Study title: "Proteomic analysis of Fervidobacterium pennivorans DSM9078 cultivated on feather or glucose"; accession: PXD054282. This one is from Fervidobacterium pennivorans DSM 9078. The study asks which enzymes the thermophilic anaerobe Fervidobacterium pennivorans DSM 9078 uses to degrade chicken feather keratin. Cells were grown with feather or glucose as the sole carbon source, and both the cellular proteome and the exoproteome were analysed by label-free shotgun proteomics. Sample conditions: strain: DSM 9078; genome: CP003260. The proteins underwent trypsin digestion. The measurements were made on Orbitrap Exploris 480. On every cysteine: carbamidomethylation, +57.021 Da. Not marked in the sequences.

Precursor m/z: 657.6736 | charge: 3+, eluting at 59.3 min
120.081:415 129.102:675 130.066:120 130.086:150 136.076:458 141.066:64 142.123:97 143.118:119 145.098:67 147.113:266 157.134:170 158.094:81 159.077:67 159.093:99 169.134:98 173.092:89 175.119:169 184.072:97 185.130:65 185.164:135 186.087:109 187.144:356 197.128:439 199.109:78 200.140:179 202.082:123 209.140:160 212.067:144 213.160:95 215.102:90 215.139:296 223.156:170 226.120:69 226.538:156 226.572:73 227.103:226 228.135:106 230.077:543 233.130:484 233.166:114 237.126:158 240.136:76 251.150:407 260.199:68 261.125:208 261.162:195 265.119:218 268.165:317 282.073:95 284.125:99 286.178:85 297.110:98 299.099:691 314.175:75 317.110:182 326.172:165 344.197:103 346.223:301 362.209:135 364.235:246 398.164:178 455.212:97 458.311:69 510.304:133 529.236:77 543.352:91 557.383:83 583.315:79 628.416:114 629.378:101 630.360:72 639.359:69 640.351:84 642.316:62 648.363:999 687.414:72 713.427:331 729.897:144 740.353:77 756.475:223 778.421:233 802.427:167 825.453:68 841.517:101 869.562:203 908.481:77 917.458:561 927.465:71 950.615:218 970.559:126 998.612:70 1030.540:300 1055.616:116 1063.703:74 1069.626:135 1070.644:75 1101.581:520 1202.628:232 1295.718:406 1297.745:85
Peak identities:
147.113,y1
260.199,y2
713.427,y6
841.517,y7
970.559,y8
1069.626,y9
1295.718,y11
648.363,y11++
729.897,y12++
778.421,y13++
230.077,b2
317.110,b3
129.102,y1-H2O
130.086,y1-NH3
639.359,y11-H2O++
212.067,b2-H2O
299.099,b3-H2O
398.164,b4-H2O
202.082,a2
326.172,PEV internal
455.212,PEVE internal
136.076,Y immonium
Leading candidate: NDSVPYPEVEKPIDQLK (99%)
Molecular formula: C88H139N21O30
Precursor mass error: -0.4 ppm
Bonds covered: 11 of 16
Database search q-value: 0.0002
Protein match: GTPase, probable translation factor (Ferpe_1263, H9UCV0)
Protein positions: 99-115
Measured neutral mass: 1969.999 Da
Stretches of unproven order: N1-D2, P7-E8, P12-Q15